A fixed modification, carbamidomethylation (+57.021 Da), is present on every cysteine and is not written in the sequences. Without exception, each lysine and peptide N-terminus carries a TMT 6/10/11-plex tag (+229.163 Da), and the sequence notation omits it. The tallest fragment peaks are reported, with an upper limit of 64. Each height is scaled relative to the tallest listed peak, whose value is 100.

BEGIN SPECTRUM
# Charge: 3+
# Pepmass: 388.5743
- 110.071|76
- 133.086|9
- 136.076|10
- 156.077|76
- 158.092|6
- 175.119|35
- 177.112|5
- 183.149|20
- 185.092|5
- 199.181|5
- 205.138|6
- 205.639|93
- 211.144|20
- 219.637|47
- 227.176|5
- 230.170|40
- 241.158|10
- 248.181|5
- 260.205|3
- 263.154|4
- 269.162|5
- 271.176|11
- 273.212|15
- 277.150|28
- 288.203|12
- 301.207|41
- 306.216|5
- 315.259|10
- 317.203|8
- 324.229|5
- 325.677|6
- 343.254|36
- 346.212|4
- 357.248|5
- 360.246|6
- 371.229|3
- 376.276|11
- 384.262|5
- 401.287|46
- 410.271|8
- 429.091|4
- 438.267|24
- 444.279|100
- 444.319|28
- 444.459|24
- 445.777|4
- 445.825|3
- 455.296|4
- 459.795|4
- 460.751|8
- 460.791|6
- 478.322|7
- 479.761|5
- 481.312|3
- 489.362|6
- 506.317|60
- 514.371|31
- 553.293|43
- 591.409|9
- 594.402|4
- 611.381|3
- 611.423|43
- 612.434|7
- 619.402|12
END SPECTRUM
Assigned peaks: 110.07 [imm H] | 219.64 [b2++] | 401.29 [y3] | 553.29 [b3] | 611.42 [y5] | 301.21 [b1] | 230.17 [tag ion] | 175.12 [y1] | 514.37 [y4] | 277.15 [b3++] | 438.27 [b2] | 211.14 [internal PL] | 183.15 [internal PL-CO] | 273.21 [a1] | 288.20 [y2] | 271.18 [y2-NH3] | 410.27 [a2] | 325.68 [b4++] | 158.09 [y1-NH3] | 384.26 [y3-NH3] | 199.18 [internal LL-CO] | 324.23 [internal PLL] | 306.22 [y5++] | 227.18 [internal LL] | 594.40 [y5-NH3]
Best hit: AHDPLLLR [near certain]
PTMs: only the fixed ones
Precursor error: -1.3 ppm
Intensity explained: 49%
Cleavages seen: 7 of 7
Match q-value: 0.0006
Source protein: Crystallin beta-gamma domain containing 3 (Crybg3, M0RDY6)

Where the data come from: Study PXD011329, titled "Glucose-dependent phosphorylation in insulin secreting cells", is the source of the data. Source species: Rattus norvegicus. Experimental condition: strain: INS-1E; material: cell lysate; medium: Krebs-Ringer bicarbonate HEPES buffer; multiplexed conditions: high glucose 16.7 mM and low glucose 2.5 mM at 5, 30 and 60 min. The protein sample was treated with trypsin for digestion. Instrument = LTQ Orbitrap Elite.